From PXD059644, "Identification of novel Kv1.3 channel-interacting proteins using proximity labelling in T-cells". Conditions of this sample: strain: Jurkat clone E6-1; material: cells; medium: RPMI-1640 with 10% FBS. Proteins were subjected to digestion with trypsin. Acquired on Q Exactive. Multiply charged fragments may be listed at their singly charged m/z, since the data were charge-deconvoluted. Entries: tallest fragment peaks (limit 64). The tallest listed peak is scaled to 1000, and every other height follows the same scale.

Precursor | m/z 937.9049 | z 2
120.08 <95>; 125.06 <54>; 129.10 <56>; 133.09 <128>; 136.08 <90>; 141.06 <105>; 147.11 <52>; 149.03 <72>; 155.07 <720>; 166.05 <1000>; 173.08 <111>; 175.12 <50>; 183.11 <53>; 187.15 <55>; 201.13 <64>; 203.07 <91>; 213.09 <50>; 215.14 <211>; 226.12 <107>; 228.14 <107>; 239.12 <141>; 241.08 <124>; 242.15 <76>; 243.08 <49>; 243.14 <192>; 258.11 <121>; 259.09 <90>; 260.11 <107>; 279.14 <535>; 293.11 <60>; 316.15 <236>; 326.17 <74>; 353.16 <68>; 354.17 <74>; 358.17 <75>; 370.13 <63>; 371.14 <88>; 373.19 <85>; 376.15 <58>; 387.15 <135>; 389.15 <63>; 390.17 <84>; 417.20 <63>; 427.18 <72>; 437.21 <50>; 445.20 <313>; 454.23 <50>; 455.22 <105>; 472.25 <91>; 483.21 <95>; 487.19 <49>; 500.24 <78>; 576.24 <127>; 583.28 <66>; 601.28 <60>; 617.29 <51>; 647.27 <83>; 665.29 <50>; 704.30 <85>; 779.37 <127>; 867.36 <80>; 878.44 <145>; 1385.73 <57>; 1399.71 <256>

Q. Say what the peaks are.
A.
166.05 y1 +M[+15.9949]
279.14 y2 +L
665.29 y5 +QEE
203.07 b2 +SD
316.15 b3 +L
445.20 b4 +E
576.24 b5 +M
704.30 b6 +Q
867.36 b7 +Y
215.14 y2-CH4SO
390.17 y3-H2O
601.28 y5-CH4SO
647.27 y5-H2O
427.18 b4-H2O
417.20 a4
358.17 DLE internal
371.14 EMQ-H2O internal
387.15 QEE internal
389.15 EMQ internal
500.24 LQEE internal
136.08 imm Y

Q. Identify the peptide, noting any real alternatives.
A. SDLEMQYETLQEELM[+15.9949] - very high

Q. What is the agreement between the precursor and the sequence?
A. Theoretical m/z 937.9054; mass error -0.5 ppm.